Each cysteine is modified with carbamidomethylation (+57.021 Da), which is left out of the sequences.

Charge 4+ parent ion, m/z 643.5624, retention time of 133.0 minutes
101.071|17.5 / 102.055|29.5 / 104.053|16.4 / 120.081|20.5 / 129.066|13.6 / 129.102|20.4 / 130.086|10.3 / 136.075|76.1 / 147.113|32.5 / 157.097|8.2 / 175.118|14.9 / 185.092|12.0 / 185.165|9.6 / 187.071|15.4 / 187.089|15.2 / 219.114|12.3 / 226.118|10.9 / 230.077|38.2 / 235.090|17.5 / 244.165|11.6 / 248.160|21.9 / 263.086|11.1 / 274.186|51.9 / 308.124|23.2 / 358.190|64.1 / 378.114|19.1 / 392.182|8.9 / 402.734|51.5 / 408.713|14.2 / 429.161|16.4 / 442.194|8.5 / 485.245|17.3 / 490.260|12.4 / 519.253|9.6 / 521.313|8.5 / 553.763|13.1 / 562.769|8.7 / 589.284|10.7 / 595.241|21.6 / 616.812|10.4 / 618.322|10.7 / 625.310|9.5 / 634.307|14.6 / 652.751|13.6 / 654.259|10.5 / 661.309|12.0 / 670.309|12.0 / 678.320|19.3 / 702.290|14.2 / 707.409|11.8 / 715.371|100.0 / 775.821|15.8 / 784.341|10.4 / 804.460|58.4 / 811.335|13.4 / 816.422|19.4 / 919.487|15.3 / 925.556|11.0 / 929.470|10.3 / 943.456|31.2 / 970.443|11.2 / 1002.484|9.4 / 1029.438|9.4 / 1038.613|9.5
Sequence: AGEARPGPTAESASGPSEDPSVNFLK, 0.90
Molecular formula: C109H171N31O41
Monoisotopic mass: 2570.2249 Da
Matched intensity: 32%
Cleavages seen: 10 of 25
Taxon: Homo sapiens
Measured neutral mass: 2570.220 Da
Explained peaks:
101.071: a2
102.055: immonium E
120.081: immonium F
129.066: b2
129.102: y1-18
130.086: y1-17
147.113: y1
402.734: y7^2
429.161: internal PSED
485.245: b5
519.253: b11^2
521.313: y4
553.763: b12-18^2
562.769: b12^2
589.284: b13-18^2
616.812: y11^2
661.309: b15-18^2
670.309: b15^2
707.409: y6
804.460: y7
919.487: y8
Looks chimeric with: MMDYLQGSGETPQTDVR, 3+, precursor 643.29. Ions: y1 175.118, b2 263.086, y2 274.186, b3 378.114, y4 490.260, y5 618.322, b5 654.259, y6 715.371, y7 816.422, y9 1002.484

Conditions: Sample: Homo sapiens. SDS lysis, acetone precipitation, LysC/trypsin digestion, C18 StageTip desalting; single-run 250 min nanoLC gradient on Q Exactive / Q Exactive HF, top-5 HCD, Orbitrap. Recorded for this sample: material: cell line; strain: 59M. The proteins were cleaved with trypsin. For these spectra the fragmentation method was HCD.